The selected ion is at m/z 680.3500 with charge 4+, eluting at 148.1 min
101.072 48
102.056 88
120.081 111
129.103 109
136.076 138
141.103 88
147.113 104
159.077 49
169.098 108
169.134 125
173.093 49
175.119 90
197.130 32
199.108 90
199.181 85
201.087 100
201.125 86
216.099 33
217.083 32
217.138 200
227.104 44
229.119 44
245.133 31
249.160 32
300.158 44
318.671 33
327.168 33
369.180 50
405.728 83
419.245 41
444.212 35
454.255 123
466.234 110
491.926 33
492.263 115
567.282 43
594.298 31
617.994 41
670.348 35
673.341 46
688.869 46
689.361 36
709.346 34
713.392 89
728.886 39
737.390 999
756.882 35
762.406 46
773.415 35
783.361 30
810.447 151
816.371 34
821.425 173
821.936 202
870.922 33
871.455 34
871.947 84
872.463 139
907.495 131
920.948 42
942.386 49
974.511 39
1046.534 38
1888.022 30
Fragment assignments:
102.056,Imm-E
120.081,Imm-F
129.103,y1-H2O
141.103,internal PA-CO
147.113,y1
159.077,internal SA
169.098,internal PA
173.093,internal AT
199.108,internal TP
217.083,internal DT
217.138,a2
227.104,internal PE
245.133,b2
300.158,y5-NH3++
327.168,internal PSAA
369.180,internal PGVD
405.728,y7++
454.255,y8++
491.926,y14+++
567.282,internal PPGVDT
688.869,y13++
713.392,y6
728.886,y14-NH3++
737.390,y14++
810.447,y7
816.371,b8-H2O
821.425,y16++
871.947,y17++
907.495,y8
Peptide: IMNSFGPSAATPAPPGVDTPPPSRPEK, 90%
Modifications: none
Mass error: +8.3 ppm
Protein: Collagen alpha-3(VI) chain (COL6A3, P12111)
Protein positions: 1609-1635
Taxon: Homo sapiens

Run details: Taxonomy: Homo sapiens. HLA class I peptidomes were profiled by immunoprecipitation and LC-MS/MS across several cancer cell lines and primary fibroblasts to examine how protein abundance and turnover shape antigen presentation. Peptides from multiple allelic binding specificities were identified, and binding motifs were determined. The sample: material: cells; extract: HLA class I bound peptides (immunoprecipitation); fraction: SCX fraction 1. The spectra were recorded with HCD fragmentation.